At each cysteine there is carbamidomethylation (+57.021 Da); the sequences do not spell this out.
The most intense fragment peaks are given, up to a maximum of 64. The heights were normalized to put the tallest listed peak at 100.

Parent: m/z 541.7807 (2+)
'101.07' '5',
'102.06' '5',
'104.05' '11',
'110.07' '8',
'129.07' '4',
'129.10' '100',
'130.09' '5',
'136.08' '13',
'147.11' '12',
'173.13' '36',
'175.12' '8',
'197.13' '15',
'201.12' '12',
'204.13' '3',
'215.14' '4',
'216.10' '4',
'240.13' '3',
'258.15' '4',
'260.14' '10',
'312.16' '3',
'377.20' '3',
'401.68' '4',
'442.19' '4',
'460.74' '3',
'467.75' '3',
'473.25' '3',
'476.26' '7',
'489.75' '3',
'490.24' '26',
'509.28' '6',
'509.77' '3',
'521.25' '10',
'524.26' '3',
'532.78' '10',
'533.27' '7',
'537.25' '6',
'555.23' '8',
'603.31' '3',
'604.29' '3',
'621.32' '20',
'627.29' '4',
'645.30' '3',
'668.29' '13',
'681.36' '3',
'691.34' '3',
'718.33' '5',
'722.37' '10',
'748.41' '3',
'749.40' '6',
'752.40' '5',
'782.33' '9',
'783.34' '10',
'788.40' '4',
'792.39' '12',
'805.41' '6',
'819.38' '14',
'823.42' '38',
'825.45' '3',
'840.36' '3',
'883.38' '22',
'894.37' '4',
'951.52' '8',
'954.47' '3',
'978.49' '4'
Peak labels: {"102.06": "immonium E", "104.05": "immonium M", "129.10": "y(1)-H2O", "130.09": "y(1)-NH3", "147.11": "y(1)", "258.15": "y(2)-H2O", "260.14": "b(2)", "377.20": "y(3)", "467.75": "y(8)-NH3^2", "476.26": "y(8)^2", "532.78": "precursor-H2O^2", "533.27": "precursor-NH3^2", "621.32": "y(5)", "722.37": "y(6)", "805.41": "y(7)-H2O", "823.42": "y(7)", "951.52": "y(8)"}
Best candidate: MKTTPFTEK
Probability correct: 0.99
Modifications: none; Formula: C48H79N11O15S; Theoretical neutral mass: 1081.5478 Da; Share of listed intensity explained: 44%; Bond coverage: 6 of 8; Measured neutral mass: 1081.547 Da; Stretches of unproven order: P5-F6, T7-E8

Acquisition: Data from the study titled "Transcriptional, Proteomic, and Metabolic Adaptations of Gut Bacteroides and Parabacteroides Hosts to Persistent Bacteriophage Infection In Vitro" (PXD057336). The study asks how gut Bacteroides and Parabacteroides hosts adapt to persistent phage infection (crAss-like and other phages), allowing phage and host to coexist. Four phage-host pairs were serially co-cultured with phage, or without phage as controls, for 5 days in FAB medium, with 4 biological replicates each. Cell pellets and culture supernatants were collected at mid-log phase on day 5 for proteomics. The protein sample was treated with trypsin for digestion. The measurements used Orbitrap Exploris 480 as the mass spectrometer and HCD for fragmentation.